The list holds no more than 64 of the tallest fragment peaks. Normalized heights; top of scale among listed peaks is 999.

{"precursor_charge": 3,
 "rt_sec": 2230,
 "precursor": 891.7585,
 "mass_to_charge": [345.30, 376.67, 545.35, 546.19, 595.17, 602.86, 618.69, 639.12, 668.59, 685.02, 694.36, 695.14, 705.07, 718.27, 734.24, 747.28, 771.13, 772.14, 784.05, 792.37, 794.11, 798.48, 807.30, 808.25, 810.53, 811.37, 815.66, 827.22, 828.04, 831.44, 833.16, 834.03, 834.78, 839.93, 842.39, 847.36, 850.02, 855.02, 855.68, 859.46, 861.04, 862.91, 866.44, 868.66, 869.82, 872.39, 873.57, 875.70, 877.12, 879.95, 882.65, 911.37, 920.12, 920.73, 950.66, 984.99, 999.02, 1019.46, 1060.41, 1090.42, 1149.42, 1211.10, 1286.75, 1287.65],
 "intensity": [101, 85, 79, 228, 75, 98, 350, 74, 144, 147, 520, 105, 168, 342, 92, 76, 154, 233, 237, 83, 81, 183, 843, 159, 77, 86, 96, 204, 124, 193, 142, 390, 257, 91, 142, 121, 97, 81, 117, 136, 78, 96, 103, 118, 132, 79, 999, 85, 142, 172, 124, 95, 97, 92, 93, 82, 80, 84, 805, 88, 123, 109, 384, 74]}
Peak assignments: 546.19 is y2, 694.36 is y11 2+, 705.07 is b4, 718.27 is y4, 792.37 is b12 2+, 807.30 is y13 2+, 833.16 is y5, 834.03 is b5, 920.73 is b15 2+ or y15 2+, 984.99 is y16 2+, 1019.46 is y7, 1060.41 is b7, 1090.42 is y8, 1149.42 is b19 2+
First choice: [TMT6plex]-SC[Carbamidomethyl]VEEPEPEPEAAEGDGDK[Acetyl]K[TMT6plex]
Match probability: 99%
Modified residues: a TMT 6/10/11-plex tag on the N-terminus, carbamidomethylation on C2, acetylation on K19 and a TMT 6/10/11-plex tag on K20
Formula: C106[13C]8H179N25[15N]2O44S
Calculated monoisotopic mass: 2672.2529 Da
Explained intensity: 35%
Bonds covered: 10 of 19
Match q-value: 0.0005
Source protein: Hepatoma-derived growth factor (HDGF, P51858)
Observed mass: 2672.254 Da

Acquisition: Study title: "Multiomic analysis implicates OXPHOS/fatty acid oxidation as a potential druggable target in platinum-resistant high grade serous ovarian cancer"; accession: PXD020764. The analysed material came from Homo sapiens. Digestion was done with trypsin. Fragmentation: CID; instrument: Orbitrap Fusion. Fragments were measured at unit resolution, so match them within 0.5 m/z.